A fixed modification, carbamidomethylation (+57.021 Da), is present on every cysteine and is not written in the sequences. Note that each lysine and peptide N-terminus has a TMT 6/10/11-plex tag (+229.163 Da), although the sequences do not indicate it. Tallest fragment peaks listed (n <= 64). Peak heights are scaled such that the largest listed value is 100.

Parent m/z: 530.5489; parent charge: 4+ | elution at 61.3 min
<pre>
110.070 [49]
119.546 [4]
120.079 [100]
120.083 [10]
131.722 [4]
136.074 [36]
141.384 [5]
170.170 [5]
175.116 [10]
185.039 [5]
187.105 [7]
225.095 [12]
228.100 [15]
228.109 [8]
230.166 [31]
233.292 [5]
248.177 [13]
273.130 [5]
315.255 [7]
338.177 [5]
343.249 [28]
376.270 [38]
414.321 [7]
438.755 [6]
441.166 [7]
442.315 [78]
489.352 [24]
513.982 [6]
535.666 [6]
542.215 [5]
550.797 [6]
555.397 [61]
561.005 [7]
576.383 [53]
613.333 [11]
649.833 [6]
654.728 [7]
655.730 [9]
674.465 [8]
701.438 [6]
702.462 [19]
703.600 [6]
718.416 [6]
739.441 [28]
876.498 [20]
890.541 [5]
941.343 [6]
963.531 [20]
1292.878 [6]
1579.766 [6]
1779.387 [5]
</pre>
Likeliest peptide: LVLFTSEHSHYSIK, 99%
Modified residues: only the fixed ones; Precursor mass error: -10.1 ppm; Explained intensity: 78%; Cleavages seen: 12 of 13; Neutral mass: 2118.166 Da; Stretches of unproven order: T5-S6
Fragment annotation:
110.070 → Imm-H
120.079 → Imm-F
136.074 → Imm-Y
225.095 → int(HS)
230.166 → whole tag
315.255 → a1
343.249 → b1
376.270 → y1
414.321 → a2
438.755 → y5++
441.166 → int(SEHS)
442.315 → b2
489.352 → y2
550.797 → y7++
555.397 → b3
576.383 → y3
613.333 → b9-H2O++
649.833 → y9-H2O++
674.465 → a4
702.462 → b4
739.441 → y4
876.498 → y5
890.541 → b6
963.531 → y6

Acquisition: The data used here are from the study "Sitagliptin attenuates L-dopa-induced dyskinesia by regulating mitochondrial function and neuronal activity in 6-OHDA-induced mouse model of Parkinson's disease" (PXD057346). The sample comes from Mus musculus. The digest was prepared with trypsin. The measurements used Orbitrap Exploris 240 as the mass spectrometer and HCD for fragmentation.